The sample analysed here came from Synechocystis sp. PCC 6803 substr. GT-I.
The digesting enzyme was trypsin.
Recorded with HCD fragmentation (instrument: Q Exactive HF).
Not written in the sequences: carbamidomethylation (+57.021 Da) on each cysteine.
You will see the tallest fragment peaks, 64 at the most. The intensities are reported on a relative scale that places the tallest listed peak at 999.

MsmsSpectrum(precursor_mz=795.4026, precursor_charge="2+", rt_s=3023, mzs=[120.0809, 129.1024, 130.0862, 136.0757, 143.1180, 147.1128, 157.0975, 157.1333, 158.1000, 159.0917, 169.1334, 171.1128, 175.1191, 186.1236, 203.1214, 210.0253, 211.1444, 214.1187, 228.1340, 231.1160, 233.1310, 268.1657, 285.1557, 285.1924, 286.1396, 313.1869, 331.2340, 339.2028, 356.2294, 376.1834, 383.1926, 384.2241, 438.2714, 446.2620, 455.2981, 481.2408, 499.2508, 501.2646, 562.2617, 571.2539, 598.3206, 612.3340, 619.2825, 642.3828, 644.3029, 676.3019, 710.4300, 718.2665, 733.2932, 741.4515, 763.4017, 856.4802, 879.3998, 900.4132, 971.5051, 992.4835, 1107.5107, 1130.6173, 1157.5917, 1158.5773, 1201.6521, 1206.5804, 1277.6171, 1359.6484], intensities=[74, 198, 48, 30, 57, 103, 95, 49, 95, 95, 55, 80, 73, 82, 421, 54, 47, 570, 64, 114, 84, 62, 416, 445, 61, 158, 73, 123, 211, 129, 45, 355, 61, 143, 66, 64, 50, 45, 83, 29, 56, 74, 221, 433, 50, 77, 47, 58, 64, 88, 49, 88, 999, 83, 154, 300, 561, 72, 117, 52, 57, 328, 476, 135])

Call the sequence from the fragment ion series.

Precursor record: m/z 795.4026 | charge 2+ | neutral mass 1588.791 Da.

The y-ion series, read from the C-terminus, with a start of 19.018 (water plus a proton):
y1 147.1128: +128.0950 = K
y3 376.1834: +229.0706 = possibly D + N
y4 562.2617: +186.0783 = W
y5 619.2825: +57.0208 = G
y7 879.3998: +260.1173 = possibly L/I + M(+15.99), or P + Y
y8 992.4835: +113.0837 = L/I
y9 1107.5107: +115.0272 = D
y10 1206.5804: +99.0697 = V
y11 1277.6171: +71.0367 = A
Delta mass, final y ion to intact peptide (MH+): 312.18 = an unresolved gap

b ladder, starting at 1.007 for a proton, read from the N-terminus:
b 157.0975: +156.0902 = possibly R, or G + V
b 214.1187: +57.0212 = G
b 313.1869: +99.0682 = V
b 384.2241: +71.0372 = A
b 598.3206: +214.0965 = possibly D + V

Together the steps give [gap 156.0902]GVAVDL[gap 260.1173]GW[gap 229.0706]K, with each open stretch written as its mass. L = Leu or Ile.

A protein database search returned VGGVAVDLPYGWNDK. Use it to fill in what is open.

The gap of 156.0902 is VG, calculated 156.090.
The gap of 260.1173 is PY, calculated 260.116.
The gap of 229.0706 is ND, calculated 229.070.
Whole peptide: calculated 1588.789 Da, measured 1588.791.

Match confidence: 0.99
Marked peaks:
| m/z | ion |
|---|---|
| 129.1024 | a2 |
| 130.0862 | y1-NH3 |
| 136.0757 | imm(Y) |
| 143.1180 | int(VA-CO) |
| 147.1128 | y1 |
| 157.0975 | b2 |
| 159.0917 | imm(W) |
| 171.1128 | int(VA) |
| 186.1236 | a3 |
| 211.1444 | int(LP) |
| 214.1187 | b3 |
| 228.1340 | int(GVA) |
| 285.1557 | int(GGVA) |
| 285.1924 | a4 |
| 286.1396 | int(AVD) |
| 313.1869 | b4 |
| 356.2294 | a5 |
| 376.1834 | y3 |
| 384.2241 | b5 |
| 562.2617 | y4 |
| 598.3206 | b7 |
| 619.2825 | y5 |
| 733.2932 | int(PYGWND) |
| 879.3998 | y7 |
| 992.4835 | y8 |
| 1107.5107 | y9 |
| 1206.5804 | y10 |
| 1277.6171 | y11 |
| 1359.6484 | y12-NH3 |